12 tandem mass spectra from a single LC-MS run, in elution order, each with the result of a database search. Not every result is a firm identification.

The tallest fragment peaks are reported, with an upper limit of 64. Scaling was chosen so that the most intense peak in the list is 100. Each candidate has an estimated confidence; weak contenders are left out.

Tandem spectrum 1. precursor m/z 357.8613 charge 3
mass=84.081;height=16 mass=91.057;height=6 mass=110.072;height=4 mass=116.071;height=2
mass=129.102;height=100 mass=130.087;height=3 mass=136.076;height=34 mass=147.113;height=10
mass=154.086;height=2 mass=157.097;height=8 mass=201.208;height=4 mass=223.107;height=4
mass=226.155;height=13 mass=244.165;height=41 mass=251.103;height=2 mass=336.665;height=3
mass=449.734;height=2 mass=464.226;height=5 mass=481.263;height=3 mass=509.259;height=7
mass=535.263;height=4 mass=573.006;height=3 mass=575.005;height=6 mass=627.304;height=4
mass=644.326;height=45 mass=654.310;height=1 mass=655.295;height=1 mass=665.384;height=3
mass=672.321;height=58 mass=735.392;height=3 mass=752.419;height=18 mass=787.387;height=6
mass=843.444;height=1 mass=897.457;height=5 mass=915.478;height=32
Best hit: GVYSGRAHPK
Assignment confidence: 99%
Formula: C47H74N16O13
Backbone bonds with an ion: 5 of 9
Observed mass: 1070.562 Da
Ion assignments:
mass=84.081;height=16[imm K-NH3] mass=91.057;height=6[unknown] mass=110.072;height=4[imm H] mass=116.071;height=2[unknown]
mass=129.102;height=100[a2] mass=130.087;height=3[y1-NH3] mass=136.076;height=34[imm Y] mass=147.113;height=10[y1]
mass=154.086;height=2[unknown] mass=157.097;height=8[b2] mass=201.208;height=4[unknown] mass=223.107;height=4[int(YS-CO)]
mass=226.155;height=13[y2-H2O] mass=244.165;height=41[y2] mass=251.103;height=2[int(YS)] mass=336.665;height=3[unknown]
mass=449.734;height=2[y8-NH3++] mass=464.226;height=5[int(YSGR)] mass=481.263;height=3[unknown] mass=509.259;height=7[unknown]
mass=535.263;height=4[unknown] mass=573.006;height=3[unknown] mass=575.005;height=6[unknown] mass=627.304;height=4[unknown]
mass=644.326;height=45[unknown] mass=654.310;height=1[unknown] mass=655.295;height=1[unknown] mass=665.384;height=3[y6]
mass=672.321;height=58[unknown] mass=735.392;height=3[y7-NH3] mass=752.419;height=18[y7] mass=787.387;height=6[unknown]
mass=843.444;height=1[unknown] mass=897.457;height=5[unknown] mass=915.478;height=32[y8]

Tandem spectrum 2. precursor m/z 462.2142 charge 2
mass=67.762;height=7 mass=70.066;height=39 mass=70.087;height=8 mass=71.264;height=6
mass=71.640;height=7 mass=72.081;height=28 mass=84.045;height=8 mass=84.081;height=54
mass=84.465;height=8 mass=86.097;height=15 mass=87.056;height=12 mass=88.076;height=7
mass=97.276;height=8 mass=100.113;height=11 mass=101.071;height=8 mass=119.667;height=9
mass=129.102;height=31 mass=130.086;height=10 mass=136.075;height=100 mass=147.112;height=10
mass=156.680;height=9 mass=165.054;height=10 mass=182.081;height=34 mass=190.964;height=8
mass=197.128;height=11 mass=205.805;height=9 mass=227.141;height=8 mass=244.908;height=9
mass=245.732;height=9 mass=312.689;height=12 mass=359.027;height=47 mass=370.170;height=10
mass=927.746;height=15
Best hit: unidentified
Observed mass: 922.414 Da

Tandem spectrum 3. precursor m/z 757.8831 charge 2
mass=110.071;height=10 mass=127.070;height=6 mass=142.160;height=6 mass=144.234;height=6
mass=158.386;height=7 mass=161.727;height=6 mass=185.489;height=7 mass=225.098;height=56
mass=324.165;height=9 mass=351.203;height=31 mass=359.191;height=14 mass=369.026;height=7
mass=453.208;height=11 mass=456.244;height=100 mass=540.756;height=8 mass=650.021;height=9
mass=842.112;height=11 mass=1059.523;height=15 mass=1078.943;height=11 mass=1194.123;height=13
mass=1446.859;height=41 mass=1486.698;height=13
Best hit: SHVEVTPHTAPPGVS
Assignment confidence: 90%
Formula: C66H103N19O22
Backbone bonds with an ion: 5 of 14
Observed mass: 1513.752 Da
Ion assignments:
mass=110.071;height=10[imm H] mass=127.070;height=6[unknown] mass=142.160;height=6[unknown] mass=144.234;height=6[unknown]
mass=158.386;height=7[unknown] mass=161.727;height=6[unknown] mass=185.489;height=7[unknown] mass=225.098;height=56[b2]
mass=324.165;height=9[b3] mass=351.203;height=31[int(PPGV)] mass=359.191;height=14[y4] mass=369.026;height=7[unknown]
mass=453.208;height=11[b4] mass=456.244;height=100[y5] mass=540.756;height=8[unknown] mass=650.021;height=9[unknown]
mass=842.112;height=11[unknown] mass=1059.523;height=15[b10] mass=1078.943;height=11[unknown] mass=1194.123;height=13[unknown]
mass=1446.859;height=41[unknown] mass=1486.698;height=13[unknown]

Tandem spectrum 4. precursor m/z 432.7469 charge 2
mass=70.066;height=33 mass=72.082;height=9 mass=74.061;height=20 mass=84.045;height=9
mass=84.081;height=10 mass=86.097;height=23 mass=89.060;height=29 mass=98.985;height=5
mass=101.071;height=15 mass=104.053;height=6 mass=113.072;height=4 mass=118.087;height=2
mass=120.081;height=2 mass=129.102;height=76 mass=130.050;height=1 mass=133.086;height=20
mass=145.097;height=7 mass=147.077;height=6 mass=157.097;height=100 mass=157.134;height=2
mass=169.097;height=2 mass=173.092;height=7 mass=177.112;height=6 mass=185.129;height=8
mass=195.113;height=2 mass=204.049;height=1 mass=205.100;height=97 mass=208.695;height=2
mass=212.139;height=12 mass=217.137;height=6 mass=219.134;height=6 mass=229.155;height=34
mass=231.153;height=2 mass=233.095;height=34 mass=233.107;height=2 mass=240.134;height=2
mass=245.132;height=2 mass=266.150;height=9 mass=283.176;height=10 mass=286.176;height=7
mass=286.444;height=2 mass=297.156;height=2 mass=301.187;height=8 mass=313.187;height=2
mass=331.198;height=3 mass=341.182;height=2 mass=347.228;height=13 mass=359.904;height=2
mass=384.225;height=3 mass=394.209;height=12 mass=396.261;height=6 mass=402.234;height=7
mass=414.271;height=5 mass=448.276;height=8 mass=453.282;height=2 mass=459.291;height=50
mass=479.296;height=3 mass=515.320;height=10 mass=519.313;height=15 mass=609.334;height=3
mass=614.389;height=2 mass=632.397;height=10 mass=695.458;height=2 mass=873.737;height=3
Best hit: TMLATKTV
Assignment confidence: 98%
Formula: C37H69N9O12S
Backbone bonds with an ion: 6 of 7
Observed mass: 863.479 Da
Ion assignments:
mass=70.066;height=33[unknown] mass=72.082;height=9[imm V] mass=74.061;height=20[a1] mass=84.045;height=9[unknown]
mass=84.081;height=10[imm K-NH3] mass=86.097;height=23[imm L/I] mass=89.060;height=29[unknown] mass=98.985;height=5[unknown]
mass=101.071;height=15[unknown] mass=104.053;height=6[imm M] mass=113.072;height=4[unknown] mass=118.087;height=2[y1]
mass=120.081;height=2[unknown] mass=129.102;height=76[unknown] mass=130.050;height=1[unknown] mass=133.086;height=20[unknown]
mass=145.097;height=7[unknown] mass=147.077;height=6[unknown] mass=157.097;height=100[unknown] mass=157.134;height=2[unknown]
mass=169.097;height=2[unknown] mass=173.092;height=7[unknown] mass=177.112;height=6[unknown] mass=185.129;height=8[unknown]
mass=195.113;height=2[unknown] mass=204.049;height=1[unknown] mass=205.100;height=97[a2] mass=208.695;height=2[unknown]
mass=212.139;height=12[unknown] mass=217.137;height=6[unknown] mass=219.134;height=6[y2] mass=229.155;height=34[unknown]
mass=231.153;height=2[unknown] mass=233.095;height=34[b2] mass=233.107;height=2[unknown] mass=240.134;height=2[unknown]
mass=245.132;height=2[unknown] mass=266.150;height=9[unknown] mass=283.176;height=10[int(ATK-H2O)] mass=286.176;height=7[int(LAT)]
mass=286.444;height=2[unknown] mass=297.156;height=2[unknown] mass=301.187;height=8[int(ATK)] mass=313.187;height=2[int(TKT-H2O)]
mass=331.198;height=3[int(TKT)] mass=341.182;height=2[unknown] mass=347.228;height=13[y3] mass=359.904;height=2[unknown]
mass=384.225;height=3[unknown] mass=394.209;height=12[unknown] mass=396.261;height=6[unknown] mass=402.234;height=7[int(ATKT)]
mass=414.271;height=5[int(LATK)] mass=448.276;height=8[y4] mass=453.282;height=2[unknown] mass=459.291;height=50[unknown]
mass=479.296;height=3[unknown] mass=515.320;height=10[unknown] mass=519.313;height=15[y5] mass=609.334;height=3[unknown]
mass=614.389;height=2[y6-H2O] mass=632.397;height=10[y6] mass=695.458;height=2[unknown] mass=873.737;height=3[unknown]

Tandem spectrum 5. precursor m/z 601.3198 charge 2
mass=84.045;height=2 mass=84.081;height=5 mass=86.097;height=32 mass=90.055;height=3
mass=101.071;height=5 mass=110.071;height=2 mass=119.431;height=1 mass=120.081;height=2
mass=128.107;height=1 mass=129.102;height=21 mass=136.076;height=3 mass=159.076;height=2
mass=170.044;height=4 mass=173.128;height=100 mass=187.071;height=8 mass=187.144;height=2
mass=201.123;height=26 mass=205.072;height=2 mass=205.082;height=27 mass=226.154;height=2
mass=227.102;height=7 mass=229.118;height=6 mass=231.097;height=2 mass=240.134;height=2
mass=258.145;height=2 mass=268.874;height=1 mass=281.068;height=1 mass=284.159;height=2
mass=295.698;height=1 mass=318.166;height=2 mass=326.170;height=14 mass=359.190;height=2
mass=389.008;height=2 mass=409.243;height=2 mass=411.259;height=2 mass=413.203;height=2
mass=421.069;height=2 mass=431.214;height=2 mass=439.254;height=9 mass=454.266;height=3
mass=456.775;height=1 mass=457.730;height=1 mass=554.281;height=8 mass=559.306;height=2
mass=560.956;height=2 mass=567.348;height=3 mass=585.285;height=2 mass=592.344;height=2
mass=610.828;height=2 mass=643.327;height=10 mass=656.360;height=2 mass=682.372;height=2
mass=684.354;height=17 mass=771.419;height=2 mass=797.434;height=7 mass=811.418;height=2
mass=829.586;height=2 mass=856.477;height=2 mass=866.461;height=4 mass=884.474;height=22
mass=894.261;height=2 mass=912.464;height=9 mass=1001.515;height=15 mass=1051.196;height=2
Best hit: TVTEKPEVIDA
Assignment confidence: 99%
Formula: C52H88N12O20
Backbone bonds with an ion: 7 of 10
Observed mass: 1200.625 Da
Ion assignments:
mass=84.045;height=2[imm E-H2O] mass=84.081;height=5[imm K-NH3] mass=86.097;height=32[imm L/I] mass=90.055;height=3[y1]
mass=101.071;height=5[unknown] mass=110.071;height=2[unknown] mass=119.431;height=1[unknown] mass=120.081;height=2[unknown]
mass=128.107;height=1[unknown] mass=129.102;height=21[unknown] mass=136.076;height=3[unknown] mass=159.076;height=2[unknown]
mass=170.044;height=4[unknown] mass=173.128;height=100[a2] mass=187.071;height=8[y2-H2O] mass=187.144;height=2[unknown]
mass=201.123;height=26[b2] mass=205.072;height=2[unknown] mass=205.082;height=27[y2] mass=226.154;height=2[int(KP)]
mass=227.102;height=7[int(PE)] mass=229.118;height=6[int(EV)] mass=231.097;height=2[int(TE)] mass=240.134;height=2[int(EK-H2O)]
mass=258.145;height=2[int(EK)] mass=268.874;height=1[unknown] mass=281.068;height=1[unknown] mass=284.159;height=2[b3-H2O]
mass=295.698;height=1[unknown] mass=318.166;height=2[y3] mass=326.170;height=14[int(PEV)] mass=359.190;height=2[int(TEK)]
mass=389.008;height=2[unknown] mass=409.243;height=2[unknown] mass=411.259;height=2[unknown] mass=413.203;height=2[b4-H2O]
mass=421.069;height=2[unknown] mass=431.214;height=2[b4] mass=439.254;height=9[int(PEVI)] mass=454.266;height=3[int(KPEV)]
mass=456.775;height=1[unknown] mass=457.730;height=1[unknown] mass=554.281;height=8[int(PEVID)] mass=559.306;height=2[b5]
mass=560.956;height=2[unknown] mass=567.348;height=3[unknown] mass=585.285;height=2[unknown] mass=592.344;height=2[unknown]
mass=610.828;height=2[unknown] mass=643.327;height=10[y6] mass=656.360;height=2[b6] mass=682.372;height=2[unknown]
mass=684.354;height=17[unknown] mass=771.419;height=2[y7] mass=797.434;height=7[unknown] mass=811.418;height=2[unknown]
mass=829.586;height=2[unknown] mass=856.477;height=2[a8] mass=866.461;height=4[b8-H2O] mass=884.474;height=22[b8]
mass=894.261;height=2[unknown] mass=912.464;height=9[unknown] mass=1001.515;height=15[y9] mass=1051.196;height=2[unknown]

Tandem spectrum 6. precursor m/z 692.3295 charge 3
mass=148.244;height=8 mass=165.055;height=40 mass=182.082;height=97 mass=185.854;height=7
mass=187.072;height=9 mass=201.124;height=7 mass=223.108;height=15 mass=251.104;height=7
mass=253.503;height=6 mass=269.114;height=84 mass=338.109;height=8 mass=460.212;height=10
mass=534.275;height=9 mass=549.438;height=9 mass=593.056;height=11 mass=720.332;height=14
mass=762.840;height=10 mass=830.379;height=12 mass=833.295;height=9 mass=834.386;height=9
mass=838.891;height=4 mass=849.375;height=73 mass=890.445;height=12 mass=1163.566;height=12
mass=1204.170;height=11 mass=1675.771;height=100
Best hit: TDRSPYEKVSAGNGGSSLSY
Assignment confidence: 90%
Formula: C87H135N25O34
Backbone bonds with an ion: 6 of 19
Observed mass: 2073.967 Da
Ion assignments:
mass=148.244;height=8[unknown] mass=165.055;height=40[unknown] mass=182.082;height=97[y1] mass=185.854;height=7[unknown]
mass=187.072;height=9[unknown] mass=201.124;height=7[int(SL)] mass=223.108;height=15[unknown] mass=251.104;height=7[y2-H2O]
mass=253.503;height=6[unknown] mass=269.114;height=84[y2] mass=338.109;height=8[unknown] mass=460.212;height=10[b4]
mass=534.275;height=9[unknown] mass=549.438;height=9[unknown] mass=593.056;height=11[unknown] mass=720.332;height=14[b6]
mass=762.840;height=10[unknown] mass=830.379;height=12[unknown] mass=833.295;height=9[unknown] mass=834.386;height=9[unknown]
mass=838.891;height=4[unknown] mass=849.375;height=73[b7] mass=890.445;height=12[unknown] mass=1163.566;height=12[b10]
mass=1204.170;height=11[unknown] mass=1675.771;height=100[b17-H2O]

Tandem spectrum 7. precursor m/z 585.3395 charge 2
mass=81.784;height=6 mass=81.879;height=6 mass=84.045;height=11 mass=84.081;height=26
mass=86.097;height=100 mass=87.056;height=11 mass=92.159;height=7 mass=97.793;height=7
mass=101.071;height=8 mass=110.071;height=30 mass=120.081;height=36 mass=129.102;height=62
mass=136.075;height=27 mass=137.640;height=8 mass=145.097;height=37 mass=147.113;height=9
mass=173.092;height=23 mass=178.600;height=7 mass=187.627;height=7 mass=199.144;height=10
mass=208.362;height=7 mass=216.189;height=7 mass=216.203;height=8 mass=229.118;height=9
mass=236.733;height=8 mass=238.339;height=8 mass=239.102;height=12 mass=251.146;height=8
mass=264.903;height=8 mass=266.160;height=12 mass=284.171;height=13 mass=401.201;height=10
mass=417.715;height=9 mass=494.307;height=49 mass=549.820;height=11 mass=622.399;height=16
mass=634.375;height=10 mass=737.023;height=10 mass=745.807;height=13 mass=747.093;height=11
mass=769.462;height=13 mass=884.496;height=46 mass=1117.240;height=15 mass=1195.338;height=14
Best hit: ATLDFKPLHK
Assignment confidence: 99%
Formula: C55H88N14O14
Backbone bonds with an ion: 8 of 9
Observed mass: 1168.664 Da
Ion assignments:
mass=81.784;height=6[unknown] mass=81.879;height=6[unknown] mass=84.045;height=11[unknown] mass=84.081;height=26[imm K-NH3]
mass=86.097;height=100[imm L/I] mass=87.056;height=11[unknown] mass=92.159;height=7[unknown] mass=97.793;height=7[unknown]
mass=101.071;height=8[unknown] mass=110.071;height=30[imm H] mass=120.081;height=36[imm F] mass=129.102;height=62[y1-H2O]
mass=136.075;height=27[unknown] mass=137.640;height=8[unknown] mass=145.097;height=37[a2] mass=147.113;height=9[y1]
mass=173.092;height=23[b2] mass=178.600;height=7[unknown] mass=187.627;height=7[unknown] mass=199.144;height=10[unknown]
mass=208.362;height=7[unknown] mass=216.189;height=7[unknown] mass=216.203;height=8[unknown] mass=229.118;height=9[int(LD)]
mass=236.733;height=8[unknown] mass=238.339;height=8[unknown] mass=239.102;height=12[unknown] mass=251.146;height=8[unknown]
mass=264.903;height=8[unknown] mass=266.160;height=12[y2-H2O] mass=284.171;height=13[y2] mass=401.201;height=10[b4]
mass=417.715;height=9[unknown] mass=494.307;height=49[y4] mass=549.820;height=11[y9++] mass=622.399;height=16[y5]
mass=634.375;height=10[unknown] mass=737.023;height=10[unknown] mass=745.807;height=13[unknown] mass=747.093;height=11[unknown]
mass=769.462;height=13[y6] mass=884.496;height=46[y7] mass=1117.240;height=15[unknown] mass=1195.338;height=14[unknown]

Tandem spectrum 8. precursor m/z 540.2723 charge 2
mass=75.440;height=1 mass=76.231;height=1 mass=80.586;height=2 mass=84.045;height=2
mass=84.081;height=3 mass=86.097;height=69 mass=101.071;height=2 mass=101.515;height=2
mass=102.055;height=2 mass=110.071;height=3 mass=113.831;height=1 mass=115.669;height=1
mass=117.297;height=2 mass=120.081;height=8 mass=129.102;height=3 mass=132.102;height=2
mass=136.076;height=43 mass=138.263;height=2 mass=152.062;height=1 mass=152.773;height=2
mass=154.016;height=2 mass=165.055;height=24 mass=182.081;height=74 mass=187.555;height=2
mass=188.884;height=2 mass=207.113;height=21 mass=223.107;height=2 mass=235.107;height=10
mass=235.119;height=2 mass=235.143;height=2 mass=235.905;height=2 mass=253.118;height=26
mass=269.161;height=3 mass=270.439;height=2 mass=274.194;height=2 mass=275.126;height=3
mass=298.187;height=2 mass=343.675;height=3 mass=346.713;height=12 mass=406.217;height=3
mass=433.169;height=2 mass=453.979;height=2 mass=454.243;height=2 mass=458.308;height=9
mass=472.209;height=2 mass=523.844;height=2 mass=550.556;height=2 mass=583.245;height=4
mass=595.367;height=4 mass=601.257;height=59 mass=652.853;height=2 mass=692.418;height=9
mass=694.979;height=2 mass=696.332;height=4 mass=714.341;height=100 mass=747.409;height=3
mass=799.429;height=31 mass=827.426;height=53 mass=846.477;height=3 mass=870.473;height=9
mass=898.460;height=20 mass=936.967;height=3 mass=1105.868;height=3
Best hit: EERADLIAY
Assignment confidence: 90%
Formula: C47H74N12O17
Backbone bonds with an ion: 4 of 8
Observed mass: 1078.530 Da
Ion assignments:
mass=75.440;height=1[unknown] mass=76.231;height=1[unknown] mass=80.586;height=2[unknown] mass=84.045;height=2[imm E-H2O]
mass=84.081;height=3[unknown] mass=86.097;height=69[imm L/I] mass=101.071;height=2[unknown] mass=101.515;height=2[unknown]
mass=102.055;height=2[a1] mass=110.071;height=3[unknown] mass=113.831;height=1[unknown] mass=115.669;height=1[unknown]
mass=117.297;height=2[unknown] mass=120.081;height=8[unknown] mass=129.102;height=3[unknown] mass=132.102;height=2[unknown]
mass=136.076;height=43[imm Y] mass=138.263;height=2[unknown] mass=152.062;height=1[unknown] mass=152.773;height=2[unknown]
mass=154.016;height=2[unknown] mass=165.055;height=24[unknown] mass=182.081;height=74[y1] mass=187.555;height=2[unknown]
mass=188.884;height=2[unknown] mass=207.113;height=21[unknown] mass=223.107;height=2[unknown] mass=235.107;height=10[b4-NH3++]
mass=235.119;height=2[unknown] mass=235.143;height=2[unknown] mass=235.905;height=2[unknown] mass=253.118;height=26[y2]
mass=269.161;height=3[unknown] mass=270.439;height=2[unknown] mass=274.194;height=2[unknown] mass=275.126;height=3[unknown]
mass=298.187;height=2[unknown] mass=343.675;height=3[unknown] mass=346.713;height=12[unknown] mass=406.217;height=3[unknown]
mass=433.169;height=2[unknown] mass=453.979;height=2[unknown] mass=454.243;height=2[unknown] mass=458.308;height=9[unknown]
mass=472.209;height=2[unknown] mass=523.844;height=2[unknown] mass=550.556;height=2[unknown] mass=583.245;height=4[b5-H2O]
mass=595.367;height=4[unknown] mass=601.257;height=59[b5] mass=652.853;height=2[unknown] mass=692.418;height=9[unknown]
mass=694.979;height=2[unknown] mass=696.332;height=4[b6-H2O] mass=714.341;height=100[b6] mass=747.409;height=3[unknown]
mass=799.429;height=31[a7] mass=827.426;height=53[b7] mass=846.477;height=3[unknown] mass=870.473;height=9[a8]
mass=898.460;height=20[b8] mass=936.967;height=3[unknown] mass=1105.868;height=3[unknown]

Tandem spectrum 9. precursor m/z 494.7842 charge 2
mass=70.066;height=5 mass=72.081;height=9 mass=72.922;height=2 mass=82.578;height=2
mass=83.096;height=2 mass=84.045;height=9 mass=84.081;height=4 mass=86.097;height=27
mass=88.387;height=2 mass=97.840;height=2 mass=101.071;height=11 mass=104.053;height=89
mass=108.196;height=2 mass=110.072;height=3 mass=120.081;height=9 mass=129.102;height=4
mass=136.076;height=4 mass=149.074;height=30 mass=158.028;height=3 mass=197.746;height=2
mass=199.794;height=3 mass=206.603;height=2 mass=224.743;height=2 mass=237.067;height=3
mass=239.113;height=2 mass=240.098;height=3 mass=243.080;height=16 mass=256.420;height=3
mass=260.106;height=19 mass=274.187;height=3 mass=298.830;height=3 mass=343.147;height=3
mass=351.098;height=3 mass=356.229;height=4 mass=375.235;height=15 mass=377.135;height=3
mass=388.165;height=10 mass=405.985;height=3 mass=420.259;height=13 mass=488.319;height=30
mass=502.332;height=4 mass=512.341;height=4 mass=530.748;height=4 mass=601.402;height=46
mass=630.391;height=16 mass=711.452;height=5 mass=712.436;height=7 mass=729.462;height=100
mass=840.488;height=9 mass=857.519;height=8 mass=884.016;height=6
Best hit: MQQILTRV
Assignment confidence: 99%
Formula: C42H77N13O12S
Backbone bonds with an ion: 6 of 7
Observed mass: 987.554 Da
Ion assignments:
mass=70.066;height=5[unknown] mass=72.081;height=9[imm V] mass=72.922;height=2[unknown] mass=82.578;height=2[unknown]
mass=83.096;height=2[unknown] mass=84.045;height=9[imm Q-NH3] mass=84.081;height=4[unknown] mass=86.097;height=27[imm L/I]
mass=88.387;height=2[unknown] mass=97.840;height=2[unknown] mass=101.071;height=11[imm Q] mass=104.053;height=89[imm M]
mass=108.196;height=2[unknown] mass=110.072;height=3[unknown] mass=120.081;height=9[unknown] mass=129.102;height=4[unknown]
mass=136.076;height=4[unknown] mass=149.074;height=30[unknown] mass=158.028;height=3[unknown] mass=197.746;height=2[unknown]
mass=199.794;height=3[unknown] mass=206.603;height=2[unknown] mass=224.743;height=2[unknown] mass=237.067;height=3[unknown]
mass=239.113;height=2[unknown] mass=240.098;height=3[unknown] mass=243.080;height=16[b2-NH3] mass=256.420;height=3[unknown]
mass=260.106;height=19[b2] mass=274.187;height=3[y2] mass=298.830;height=3[unknown] mass=343.147;height=3[unknown]
mass=351.098;height=3[unknown] mass=356.229;height=4[y6-H2O++] mass=375.235;height=15[y3] mass=377.135;height=3[unknown]
mass=388.165;height=10[b3] mass=405.985;height=3[unknown] mass=420.259;height=13[y7-H2O++] mass=488.319;height=30[y4]
mass=502.332;height=4[unknown] mass=512.341;height=4[unknown] mass=530.748;height=4[unknown] mass=601.402;height=46[y5]
mass=630.391;height=16[unknown] mass=711.452;height=5[y6-H2O] mass=712.436;height=7[y6-NH3] mass=729.462;height=100[y6]
mass=840.488;height=9[y7-NH3] mass=857.519;height=8[y7] mass=884.016;height=6[unknown]

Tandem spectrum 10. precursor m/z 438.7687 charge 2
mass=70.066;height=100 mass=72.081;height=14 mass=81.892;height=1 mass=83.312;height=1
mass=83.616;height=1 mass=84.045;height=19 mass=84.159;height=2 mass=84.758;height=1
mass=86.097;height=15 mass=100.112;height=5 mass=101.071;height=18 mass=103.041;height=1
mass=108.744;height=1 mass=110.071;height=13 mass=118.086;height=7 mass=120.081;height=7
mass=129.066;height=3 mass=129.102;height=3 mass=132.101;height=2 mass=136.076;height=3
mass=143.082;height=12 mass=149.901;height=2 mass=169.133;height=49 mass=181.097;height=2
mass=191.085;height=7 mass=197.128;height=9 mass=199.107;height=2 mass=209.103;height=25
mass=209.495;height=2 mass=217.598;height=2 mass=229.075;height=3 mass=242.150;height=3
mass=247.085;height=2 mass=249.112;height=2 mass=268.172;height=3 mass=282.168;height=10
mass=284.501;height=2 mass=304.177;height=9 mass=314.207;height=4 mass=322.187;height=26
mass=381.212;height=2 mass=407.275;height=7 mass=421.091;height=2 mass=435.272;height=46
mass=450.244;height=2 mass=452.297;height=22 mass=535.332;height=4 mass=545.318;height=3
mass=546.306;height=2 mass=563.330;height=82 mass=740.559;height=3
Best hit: HALLQPVV
Assignment confidence: 80%
Alternatives: something unlisted - 20%
Observed mass: 875.523 Da
Ion assignments:
mass=70.066;height=100[imm P] mass=72.081;height=14[imm V] mass=81.892;height=1[unknown] mass=83.312;height=1[unknown]
mass=83.616;height=1[unknown] mass=84.045;height=19[imm Q-NH3] mass=84.159;height=2[unknown] mass=84.758;height=1[unknown]
mass=86.097;height=15[imm L/I] mass=100.112;height=5[unknown] mass=101.071;height=18[imm Q] mass=103.041;height=1[unknown]
mass=108.744;height=1[unknown] mass=110.071;height=13[imm H] mass=118.086;height=7[y1] mass=120.081;height=7[unknown]
mass=129.066;height=3[unknown] mass=129.102;height=3[unknown] mass=132.101;height=2[unknown] mass=136.076;height=3[unknown]
mass=143.082;height=12[unknown] mass=149.901;height=2[unknown] mass=169.133;height=49[int(PV-CO)] mass=181.097;height=2[unknown]
mass=191.085;height=7[unknown] mass=197.128;height=9[int(PV)] mass=199.107;height=2[unknown] mass=209.103;height=25[b2]
mass=209.495;height=2[unknown] mass=217.598;height=2[unknown] mass=229.075;height=3[unknown] mass=242.150;height=3[int(LQ)]
mass=247.085;height=2[unknown] mass=249.112;height=2[unknown] mass=268.172;height=3[unknown] mass=282.168;height=10[b5++]
mass=284.501;height=2[unknown] mass=304.177;height=9[b3-H2O] mass=314.207;height=4[y3] mass=322.187;height=26[b3]
mass=381.212;height=2[unknown] mass=407.275;height=7[a4] mass=421.091;height=2[unknown] mass=435.272;height=46[b4]
mass=450.244;height=2[unknown] mass=452.297;height=22[unknown] mass=535.332;height=4[a5] mass=545.318;height=3[b5-H2O]
mass=546.306;height=2[b5-NH3] mass=563.330;height=82[b5] mass=740.559;height=3[unknown]

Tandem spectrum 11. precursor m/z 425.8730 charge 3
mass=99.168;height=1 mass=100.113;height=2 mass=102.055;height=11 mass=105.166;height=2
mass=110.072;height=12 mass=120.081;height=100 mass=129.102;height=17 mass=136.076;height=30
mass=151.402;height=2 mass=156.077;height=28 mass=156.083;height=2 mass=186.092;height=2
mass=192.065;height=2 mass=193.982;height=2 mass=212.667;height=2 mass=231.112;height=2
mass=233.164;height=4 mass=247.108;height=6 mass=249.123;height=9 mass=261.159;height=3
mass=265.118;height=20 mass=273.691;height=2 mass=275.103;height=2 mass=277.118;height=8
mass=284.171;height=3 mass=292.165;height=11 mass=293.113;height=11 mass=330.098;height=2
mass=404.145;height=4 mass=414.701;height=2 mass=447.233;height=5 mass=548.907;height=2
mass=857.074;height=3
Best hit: no confident match
Observed mass: 1274.597 Da

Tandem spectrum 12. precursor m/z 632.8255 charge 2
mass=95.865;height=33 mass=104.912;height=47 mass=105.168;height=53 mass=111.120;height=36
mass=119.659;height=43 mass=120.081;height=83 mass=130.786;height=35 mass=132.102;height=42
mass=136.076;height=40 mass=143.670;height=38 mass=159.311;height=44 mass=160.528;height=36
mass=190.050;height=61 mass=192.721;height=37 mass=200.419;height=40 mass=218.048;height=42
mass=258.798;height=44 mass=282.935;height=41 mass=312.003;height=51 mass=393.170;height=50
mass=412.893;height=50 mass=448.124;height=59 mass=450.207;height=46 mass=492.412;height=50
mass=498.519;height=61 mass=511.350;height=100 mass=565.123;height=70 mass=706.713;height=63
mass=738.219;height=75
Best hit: no peptide assigned
Observed mass: 1263.636 Da

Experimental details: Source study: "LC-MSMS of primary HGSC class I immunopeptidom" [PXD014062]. The sample was prepared from Homo sapiens. Experimental condition: material: ovarian tumor tissue; clinical group: high-grade serous ovarian carcinoma; extract: MHC class I immunoprecipitated peptides (W6/32). The peptides were not produced by a protease digestion step. Tandem mass spectra were obtained on Q Exactive HF.